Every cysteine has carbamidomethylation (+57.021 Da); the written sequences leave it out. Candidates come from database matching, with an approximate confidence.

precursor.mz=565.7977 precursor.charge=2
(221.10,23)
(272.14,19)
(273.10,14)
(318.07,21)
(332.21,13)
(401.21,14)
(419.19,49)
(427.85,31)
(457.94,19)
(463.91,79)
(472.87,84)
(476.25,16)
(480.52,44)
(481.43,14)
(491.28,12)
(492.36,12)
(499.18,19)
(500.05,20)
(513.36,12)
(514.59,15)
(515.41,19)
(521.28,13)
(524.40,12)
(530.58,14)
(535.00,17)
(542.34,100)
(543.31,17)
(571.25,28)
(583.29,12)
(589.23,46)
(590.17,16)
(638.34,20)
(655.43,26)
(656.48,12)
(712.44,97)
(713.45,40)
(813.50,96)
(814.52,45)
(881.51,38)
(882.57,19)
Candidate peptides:
  DAMTGLPIGGAK, 0.99
PTMs: none; Chemical formula: C48H83N13O16S; Matched intensity: 59%; Cleavages seen: 6 of 11; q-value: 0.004; Observed mass: 1129.581 Da; Order not shown by the fragments: D1-A2, P7-I8, G9-K12
Marked peaks: b3 318.07 | y4 332.21 | b4-H2O 401.21 | b4 419.19 | y10++ 472.87 | b5 476.25 | y6 542.34 | y6 iso1 543.31 | b6-H2O 571.25 | b6 589.23 | b6 iso1 590.17 | y7 655.43 | y7 iso1 656.48 | y8 712.44 | y8 iso1 713.45 | y9 813.50 | y9 iso1 814.52

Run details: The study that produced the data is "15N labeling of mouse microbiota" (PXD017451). Experimental condition: organism: Mus musculus gut microbiota; material: stool; treatment: 15N-labelled diet; mixture: labelled sample plus unlabelled day 0 reference. Enzymatic digestion was performed using trypsin. Spectra from LTQ Orbitrap Elite, fragmentation method CID. Fragment m/z values are accurate only to about 0.5.